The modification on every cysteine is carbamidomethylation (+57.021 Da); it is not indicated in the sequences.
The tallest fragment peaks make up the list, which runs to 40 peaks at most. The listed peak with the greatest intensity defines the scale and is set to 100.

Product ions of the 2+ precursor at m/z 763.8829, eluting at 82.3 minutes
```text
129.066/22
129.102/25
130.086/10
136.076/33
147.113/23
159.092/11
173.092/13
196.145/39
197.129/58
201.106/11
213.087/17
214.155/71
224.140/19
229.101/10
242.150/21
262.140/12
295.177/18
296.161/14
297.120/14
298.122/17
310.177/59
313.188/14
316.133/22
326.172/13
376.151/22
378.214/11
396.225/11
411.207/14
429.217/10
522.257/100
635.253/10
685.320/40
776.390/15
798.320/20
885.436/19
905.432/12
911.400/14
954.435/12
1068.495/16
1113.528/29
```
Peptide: QIATPMSIYPDYK
Match confidence: 0.99
Monoisotopic mass: 1525.7487 Da; Precursor error: +1.7 ppm; Share of listed intensity explained: 68%; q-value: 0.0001; Organism: Fusobacterium nucleatum; Neutral mass: 1525.751 Da
Peak annotations:
147.113 y1 +K
310.177 y2 +Y
522.257 y4 +PD
685.320 y5 +Y
885.436 y7 +SI
1113.528 y9 +PM
242.150 b2 +QI
313.188 b3 +A
129.102 y1-H2O
130.086 y1-NH3
224.140 b2-H2O
295.177 b3-H2O
296.161 b3-NH3
396.225 b4-H2O
214.155 a2
173.092 internal AT
201.106 internal PM-CO
213.087 internal PD
229.101 internal PM
298.122 internal PMS-H2O
316.133 internal PMS
376.151 internal YPD
429.217 internal PMSI
136.076 Y immonium

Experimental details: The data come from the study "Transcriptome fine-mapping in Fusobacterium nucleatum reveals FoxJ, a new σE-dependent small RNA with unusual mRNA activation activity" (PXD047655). The sample was sourced from Fusobacterium nucleatum subsp. nucleatum ATCC 23726. Sample conditions: strain: ATCC 23726; material: cells; genome: NZ_CP028109.1. Enzyme: trypsin. Instrument used: Orbitrap Fusion. Fragmentation used: HCD.